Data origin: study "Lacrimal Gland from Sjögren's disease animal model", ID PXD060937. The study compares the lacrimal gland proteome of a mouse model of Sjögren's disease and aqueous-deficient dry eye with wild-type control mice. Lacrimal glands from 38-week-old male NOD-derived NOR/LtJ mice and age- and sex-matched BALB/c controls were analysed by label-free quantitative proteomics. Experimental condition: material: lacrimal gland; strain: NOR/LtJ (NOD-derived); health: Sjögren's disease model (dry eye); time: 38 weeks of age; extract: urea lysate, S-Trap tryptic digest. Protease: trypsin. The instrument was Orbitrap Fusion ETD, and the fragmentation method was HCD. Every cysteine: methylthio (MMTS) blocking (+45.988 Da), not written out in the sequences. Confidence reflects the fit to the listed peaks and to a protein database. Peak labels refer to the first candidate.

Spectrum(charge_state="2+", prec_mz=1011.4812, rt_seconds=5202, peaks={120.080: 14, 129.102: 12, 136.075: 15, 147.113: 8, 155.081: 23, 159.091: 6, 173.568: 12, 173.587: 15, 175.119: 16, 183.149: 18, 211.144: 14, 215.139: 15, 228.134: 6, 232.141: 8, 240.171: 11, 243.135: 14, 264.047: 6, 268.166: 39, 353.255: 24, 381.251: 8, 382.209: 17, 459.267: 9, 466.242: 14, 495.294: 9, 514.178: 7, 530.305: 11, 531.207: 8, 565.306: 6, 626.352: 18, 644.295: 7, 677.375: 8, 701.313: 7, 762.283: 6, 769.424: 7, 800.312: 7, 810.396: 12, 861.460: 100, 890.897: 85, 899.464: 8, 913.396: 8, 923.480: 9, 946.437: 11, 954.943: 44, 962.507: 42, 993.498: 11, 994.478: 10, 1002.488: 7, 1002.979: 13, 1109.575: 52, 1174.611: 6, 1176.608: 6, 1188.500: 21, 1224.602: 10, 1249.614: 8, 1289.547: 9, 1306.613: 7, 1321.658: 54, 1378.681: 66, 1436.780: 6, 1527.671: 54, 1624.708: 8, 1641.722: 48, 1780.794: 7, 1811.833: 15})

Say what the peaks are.
175.119,y1 +R
232.141,y2 +G
459.267,y4 +NL
530.305,y5 +A
677.375,y6 +F
861.460,y8 +PS
962.507,y9 +T
1109.575,y10 +F
1224.602,y11 +D
1321.658,y12 +P
1378.681,y13 +G
1527.671,y14 +C
1641.722,y15 +N
1811.833,y17 +GI
954.943,y18++ +P
211.144,b2 +LP
268.166,b3 +G
381.251,b4 +I
495.294,b5 +N
644.295,b6 +C
701.313,b7 +G
913.396,b9 +PD
1624.708,y15-NH3
946.437,y18-NH3++
183.149,a2
240.171,a3
353.255,a4
1002.488,precursor-H2O++
1002.979,precursor-NH3++
155.081,internal PG
228.134,internal IN
264.047,internal NC
382.209,internal PGIN
531.207,internal PGINC
120.080,imm. F

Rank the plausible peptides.
1) LPGINCGPDFTPSFANLGR | 0.99

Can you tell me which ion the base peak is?
m/z: 861.460 | Ion: y8 | Description: the last 8 residues (PSFANLGR), charge 1+

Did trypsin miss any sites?
No.

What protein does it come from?
Eukaryotic translation initiation factor 4 gamma 1 (Eif4g1, Q6NZJ6), residues 661 to 679.

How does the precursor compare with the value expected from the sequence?
The calculated m/z comes out at 1011.4822, for an error of -1.0 ppm.